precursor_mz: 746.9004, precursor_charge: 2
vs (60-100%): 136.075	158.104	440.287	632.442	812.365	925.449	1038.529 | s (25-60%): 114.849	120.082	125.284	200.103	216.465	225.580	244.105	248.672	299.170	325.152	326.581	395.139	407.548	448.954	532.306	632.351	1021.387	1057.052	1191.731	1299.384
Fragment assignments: y6 812.365 | y7 +L 925.449 | y8 +I 1038.529 | b2 +QA 200.103 | b4-17 325.152 | imm(Y) 136.075
Best hit: QAAAIILNIYC[Carbamidomethyl]SR
Chance of being right: 0.90
Calculated mass: 1491.7868 Da; Precursor mass error: -0.4 ppm; Backbone bonds with an ion: 4 of 12; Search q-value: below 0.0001; Source protein: Stalled ribosome sensor GCN1 (GCN1, Q92616); Location: 2169-2181; Neutral mass: 1491.786 Da

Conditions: Organism of origin: Homo sapiens. Protease used: trypsin. The spectra were recorded on Q Exactive. Fragment peaks have been charge-reduced to 1+ wherever their charge could be determined.